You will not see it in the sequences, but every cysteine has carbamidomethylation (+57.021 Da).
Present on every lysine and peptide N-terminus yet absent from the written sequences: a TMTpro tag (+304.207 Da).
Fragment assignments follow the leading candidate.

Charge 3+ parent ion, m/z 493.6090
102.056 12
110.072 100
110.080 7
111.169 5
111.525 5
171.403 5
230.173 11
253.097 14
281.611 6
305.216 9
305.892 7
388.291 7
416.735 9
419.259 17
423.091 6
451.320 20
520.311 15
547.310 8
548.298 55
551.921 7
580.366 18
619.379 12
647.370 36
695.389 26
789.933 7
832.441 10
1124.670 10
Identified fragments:
imm E: 102.056
imm H: 110.072
cleaved tag: 305.216
y4++: 416.735
b1: 419.259
y1: 451.320
a2: 520.311
b2: 548.298
y2: 580.366
a3: 619.379
b3: 647.370
y3: 695.389
y4: 832.441
Potential peptides:
  NEVHDEK: confident
Precursor error: +2.0 ppm; Intensity explained: 76%; Cleavages seen: 6 of 6; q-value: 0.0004; Protein: GRIP and coiled-coil domain-containing protein 2 (Gcc2, Q8CHG3); Position in protein: 884-890; Taxon: Mus musculus; Precursor neutral mass: 1477.805 Da

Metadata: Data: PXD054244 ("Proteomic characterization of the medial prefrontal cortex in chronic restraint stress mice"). Species of origin: Mus musculus. Sample conditions: material: medial prefrontal cortex. Protease: trypsin. Source instrument: Orbitrap Fusion Lumos.